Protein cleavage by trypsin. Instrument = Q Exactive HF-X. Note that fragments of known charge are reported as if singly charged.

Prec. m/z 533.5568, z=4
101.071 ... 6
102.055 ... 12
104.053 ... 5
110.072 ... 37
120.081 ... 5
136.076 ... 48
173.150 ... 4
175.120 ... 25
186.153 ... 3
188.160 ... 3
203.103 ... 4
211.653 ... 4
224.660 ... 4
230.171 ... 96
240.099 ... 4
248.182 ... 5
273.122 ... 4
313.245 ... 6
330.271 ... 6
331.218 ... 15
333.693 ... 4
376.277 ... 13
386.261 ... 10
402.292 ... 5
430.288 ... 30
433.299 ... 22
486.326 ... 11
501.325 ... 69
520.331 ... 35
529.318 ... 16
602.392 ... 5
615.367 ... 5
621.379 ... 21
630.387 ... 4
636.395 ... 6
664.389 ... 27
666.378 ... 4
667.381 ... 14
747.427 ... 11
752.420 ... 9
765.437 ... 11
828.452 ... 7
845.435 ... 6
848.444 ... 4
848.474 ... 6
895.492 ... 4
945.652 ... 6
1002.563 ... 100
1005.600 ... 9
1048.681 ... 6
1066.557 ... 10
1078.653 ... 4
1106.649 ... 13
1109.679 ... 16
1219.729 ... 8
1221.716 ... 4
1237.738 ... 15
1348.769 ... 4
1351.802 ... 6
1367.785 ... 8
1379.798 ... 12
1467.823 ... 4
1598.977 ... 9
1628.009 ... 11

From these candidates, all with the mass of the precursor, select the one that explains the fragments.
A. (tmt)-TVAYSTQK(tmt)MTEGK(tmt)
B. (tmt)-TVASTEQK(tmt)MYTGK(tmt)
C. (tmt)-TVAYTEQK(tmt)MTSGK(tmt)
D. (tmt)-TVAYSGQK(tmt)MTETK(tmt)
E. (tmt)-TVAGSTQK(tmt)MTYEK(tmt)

(tmt)-TVAYTEQK(tmt)MTSGK(tmt) (C). How many b and y ions does each candidate match? 7 for A, 6 for B, 14 for C, 6 for D and 4 for E.

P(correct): 99%
Ions assigned: 101.071: immonium Q | 102.055: immonium E | 104.053: immonium M | 136.076: immonium Y | 230.171: tag ion | 331.218: b1 | 376.277: y1 | 402.292: a2 | 430.288: b2 | 433.299: y2 | 486.326: internal QK(tmt) | 501.325: b3 | 520.331: y3 | 615.367: internal EQK(tmt) | 621.379: y4 | 636.395: a4 | 664.389: b4 | 747.427: b5-18 | 752.420: y5 | 765.437: b5 | 1109.679: y6 | 1219.729: y7-18 | 1237.738: y7 | 1348.769: y8-18 | 1351.802: a8 | 1379.798: b8 | 1467.823: y9